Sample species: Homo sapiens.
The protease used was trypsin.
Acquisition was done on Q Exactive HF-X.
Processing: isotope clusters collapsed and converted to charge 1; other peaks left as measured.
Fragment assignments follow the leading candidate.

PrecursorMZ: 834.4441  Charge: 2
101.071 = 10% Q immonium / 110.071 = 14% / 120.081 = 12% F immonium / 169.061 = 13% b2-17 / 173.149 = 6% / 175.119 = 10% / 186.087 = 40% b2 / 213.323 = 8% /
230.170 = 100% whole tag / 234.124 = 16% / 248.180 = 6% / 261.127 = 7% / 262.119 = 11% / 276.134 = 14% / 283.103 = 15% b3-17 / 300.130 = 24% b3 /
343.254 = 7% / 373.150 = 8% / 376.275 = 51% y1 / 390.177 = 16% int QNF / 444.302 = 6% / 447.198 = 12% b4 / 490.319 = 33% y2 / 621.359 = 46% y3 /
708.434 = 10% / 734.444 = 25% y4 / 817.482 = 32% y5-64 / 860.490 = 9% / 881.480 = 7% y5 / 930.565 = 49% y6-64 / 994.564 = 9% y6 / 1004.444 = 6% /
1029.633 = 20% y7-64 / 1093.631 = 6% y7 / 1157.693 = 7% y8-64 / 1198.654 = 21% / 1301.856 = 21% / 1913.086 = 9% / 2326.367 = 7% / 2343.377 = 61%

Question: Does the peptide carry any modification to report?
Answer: Yes - oxidation on M8 and a TMT 6/10/11-plex tag on K12.

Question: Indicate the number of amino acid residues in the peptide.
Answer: Length: 12 residues.

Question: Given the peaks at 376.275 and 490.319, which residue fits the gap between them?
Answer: The residue matching the gap of 114.044 is asparagine (N), residue mass 114.043.

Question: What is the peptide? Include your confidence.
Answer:
1. GQNFQVLM[Oxidation]IMNK[TMT6plex] - high

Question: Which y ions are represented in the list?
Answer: y1, y2, y3, y4, y5, y6 and y7.

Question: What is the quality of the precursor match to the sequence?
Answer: Calculation gives m/z 834.4442, hence an error of -0.1 ppm.